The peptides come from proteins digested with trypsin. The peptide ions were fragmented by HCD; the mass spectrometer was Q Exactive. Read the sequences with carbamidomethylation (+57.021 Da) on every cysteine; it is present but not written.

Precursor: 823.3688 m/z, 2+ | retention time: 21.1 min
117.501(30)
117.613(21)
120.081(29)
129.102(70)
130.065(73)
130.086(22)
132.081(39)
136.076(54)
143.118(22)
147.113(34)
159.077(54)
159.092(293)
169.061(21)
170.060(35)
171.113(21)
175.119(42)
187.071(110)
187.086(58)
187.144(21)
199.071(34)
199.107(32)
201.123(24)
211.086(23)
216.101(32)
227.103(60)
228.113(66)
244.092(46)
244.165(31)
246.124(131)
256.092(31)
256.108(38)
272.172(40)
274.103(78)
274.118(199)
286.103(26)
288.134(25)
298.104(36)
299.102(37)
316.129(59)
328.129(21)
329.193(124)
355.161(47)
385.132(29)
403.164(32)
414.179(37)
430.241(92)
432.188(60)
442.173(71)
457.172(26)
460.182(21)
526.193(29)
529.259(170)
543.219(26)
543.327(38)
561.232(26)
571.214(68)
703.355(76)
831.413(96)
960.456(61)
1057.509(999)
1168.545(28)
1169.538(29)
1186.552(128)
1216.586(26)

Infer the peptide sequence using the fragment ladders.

With a charge of 2+, the precursor at m/z 823.3688 amounts to 1644.723 Da as a neutral molecule.

Start at 19.018 (water plus a proton) and follow the y series from the C-terminus:
y1 175.119: +156.101 = R
y2 272.172: +97.053 = P
y3 329.193: +57.021 = G
y4 430.241: +101.048 = T
y5 543.327: +113.086 = L/I
y6 703.355: +160.028 = C(+57.02)
y7 831.413: +128.058 = Q
y8 960.456: +129.043 = E
y9 1057.509: +97.053 = P
y10 1186.552: +129.043 = E
Taking the last y ion from MH+ leaves 459.18 = residues left unassigned

b series, reading in from the N-terminus, initial value a proton (1.007):
b ion 187.071: +186.064 = possibly W, or A + D, or E + G (order not shown)
b ion 274.103: +87.032 = S
b ion 460.182: +186.079 = W

These steps get as far as (186.064 Da)SWEPEQCLTGPR, leaving the gaps open. I and L are not distinguished.

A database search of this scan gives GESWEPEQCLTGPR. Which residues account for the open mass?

- GE: calculated 186.064, observed 186.064
Whole peptide: calculated 1644.720 Da, measured 1644.723.

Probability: 0.99
Identified fragments:
mz,ion
1057.509,y9
159.092,immonium W
274.118,internal-SW
529.259,y9++
246.124,internal-SW-CO
1186.552,y10
329.193,y3
187.071,b2
831.413,y7
430.241,y4
274.103,b3
703.355,y6
442.173,b4-H2O
571.214,b5-H2O
960.456,y8
432.188,a4
227.103,internal-EP
316.129,internal-WE
159.077,a2
355.161,internal-PEQ
175.119,y1
272.172,y2
543.327,y5
256.108,internal-SW-H2O
199.107,internal-EP-CO
403.164,internal-ESW
256.092,b3-H2O
1168.545,y10-H2O
288.134,internal-WE-CO
169.061,b2-H2O
460.182,b4